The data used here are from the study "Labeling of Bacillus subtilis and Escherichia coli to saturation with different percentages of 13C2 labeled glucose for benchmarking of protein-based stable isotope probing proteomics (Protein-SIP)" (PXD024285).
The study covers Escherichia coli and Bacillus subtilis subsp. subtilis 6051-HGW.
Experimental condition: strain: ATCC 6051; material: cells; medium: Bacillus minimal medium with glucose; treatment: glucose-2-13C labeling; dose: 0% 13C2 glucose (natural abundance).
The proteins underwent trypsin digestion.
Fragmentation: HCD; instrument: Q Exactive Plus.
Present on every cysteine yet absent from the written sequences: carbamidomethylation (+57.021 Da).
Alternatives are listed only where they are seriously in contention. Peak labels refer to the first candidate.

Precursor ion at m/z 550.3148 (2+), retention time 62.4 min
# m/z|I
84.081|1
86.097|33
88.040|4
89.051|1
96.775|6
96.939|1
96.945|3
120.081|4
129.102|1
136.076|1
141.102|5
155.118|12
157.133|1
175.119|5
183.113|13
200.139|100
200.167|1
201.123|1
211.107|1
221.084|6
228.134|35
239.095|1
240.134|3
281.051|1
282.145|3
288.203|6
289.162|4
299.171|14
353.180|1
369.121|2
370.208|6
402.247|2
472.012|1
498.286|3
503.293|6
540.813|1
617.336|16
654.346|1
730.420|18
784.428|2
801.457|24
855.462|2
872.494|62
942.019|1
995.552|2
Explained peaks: y1+ 175.119; y2+ 289.162; y3+ 402.247; y4+ 503.293; y5+ 617.336; y6+ 730.420; y7+ 801.457; y8+ 872.494; b2+ 228.134; b3+ 299.171; b4+ 370.208; y7-NH3+ 784.428; y8-NH3+ 855.462; b2-NH3+ 211.107; b3-NH3+ 282.145; b4-NH3+ 353.180; a2+ 200.139; imm. L/I 86.097
Peptide candidates:
1. NIAALNTLNR (0.99)
Modifications: none
Molecular formula: C46H82N16O15
Calculated mass: 1098.6146 Da
Precursor error: +0.4 ppm
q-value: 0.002
Protein: Flagellin (hag, P02968)
Organism: Bacillus subtilis
Cleavage: one end was not made by the enzyme
Stretches of unproven order: N1-I2